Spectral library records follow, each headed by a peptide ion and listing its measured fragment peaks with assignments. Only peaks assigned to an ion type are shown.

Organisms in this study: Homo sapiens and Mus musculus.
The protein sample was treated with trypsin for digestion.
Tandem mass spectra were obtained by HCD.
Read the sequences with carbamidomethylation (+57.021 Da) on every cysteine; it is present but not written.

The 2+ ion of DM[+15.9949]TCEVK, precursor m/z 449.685
102.056; 22 "Imm-E" / 104.053; 34 "Imm-M" / 129.103; 100 "y1-H2O" / 130.087; 56 "y1-NH3" / 147.113; 98 "y1"
199.071; 19 "b2-CH4SO" / 246.181; 32 "y2" / 535.254; 22 "y4" / 636.303; 31 "y5"
ID confidence: firm

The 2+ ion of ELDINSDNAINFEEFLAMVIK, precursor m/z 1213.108
120.081; 15 "Imm-F" / 129.103; 15 "y1-H2O" / 147.113; 35 "y1" / 201.124; 33 "internal LD-CO" / 202.082; 17 "internal NS"
215.139; 28 "a2" / 225.124; 35 "b2-H2O" / 228.134; 15 "internal IN" / 229.118; 19 "internal LD" / 243.133; 15 "b2"
260.197; 45 "y2" / 340.150; 83 "b3-H2O" / 358.161; 100 "b3" / 359.265; 30 "y3" / 453.235; 17 "b4-H2O"
490.307; 41 "y4" / 561.344; 49 "y5" / 585.290; 14 "b5" / 674.428; 25 "y6" / 821.503; 17 "y7"
950.545; 22 "y8" / 954.420; 30 "b9-H2O" / 955.411; 31 "b9-NH3" / 972.434; 23 "b9" / 1079.581; 27 "y9"
1226.648; 29 "y10" / 1340.690; 78 "y11" / 1453.770; 39 "y12" / 1524.806; 16 "y13" / 1840.938; 15 "y16"
ID confidence: firm

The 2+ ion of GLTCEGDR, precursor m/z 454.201
133.043; 9 "Imm-C(cam)" / 143.118; 100 "a2" / 171.113; 34 "b2" / 175.119; 32 "y1" / 187.144; 7 "internal LT-CO"
197.129; 9 "internal LT-H2O" / 215.140; 6 "internal LT" / 244.165; 6 "a3" / 262.086; 11 "internal TC" / 272.161; 5 "b3"
318.624; 11 "y5++" / 347.168; 28 "y3" / 369.149; 9 "y6++" / 445.193; 13 "parent-H2O++" / 476.211; 36 "y4"
636.242; 47 "y5" / 737.289; 55 "y6"
ID confidence: firm

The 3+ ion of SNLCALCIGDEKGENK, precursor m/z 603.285
129.102; 19 "y1-H2O" / 133.043; 22 "Imm-C(cam)" / 147.113; 13 "y1" / 185.056; 16 "b2-NH3" / 202.083; 100 "b2"
261.156; 15 "y2" / 315.166; 33 "b3" / 345.159; 41 "internal LCA" / 447.220; 13 "y4" / 631.806; 10 "y11++"
667.321; 12 "y12++" / 747.336; 11 "y13++" / 876.408; 41 "y8" / 989.490; 23 "y9" / 1149.518; 14 "y10"
ID confidence: firm

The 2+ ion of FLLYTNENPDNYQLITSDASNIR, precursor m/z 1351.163
120.081; 7 "Imm-F" / 136.076; 5 "Imm-Y" / 175.119; 18 "y1" / 216.098; 5 "internal TN" / 233.165; 19 "a2"
244.093; 5 "internal NE" / 261.160; 49 "b2" / 277.155; 6 "internal LY" / 288.203; 8 "y2" / 345.139; 6 "internal TNE"
374.244; 30 "b3" / 402.247; 8 "y3" / 489.279; 16 "y4" / 508.203; 6 "internal YTNE" / 509.310; 5 "a4"
537.309; 5 "b4" / 560.316; 42 "y5" / 675.343; 14 "y6" / 762.376; 29 "y7" / 845.412; 5 "y8-H2O"
846.400; 5 "y8-NH3" / 863.423; 100 "y8" / 881.438; 10 "b7" / 976.507; 44 "y9" / 995.482; 6 "b8"
1089.592; 33 "y10" / 1217.652; 20 "y11" / 1380.715; 12 "y12" / 1494.757; 12 "y13" / 1706.837; 59 "y15"
1820.883; 17 "y16" / 1949.919; 6 "y17"
ID confidence: firm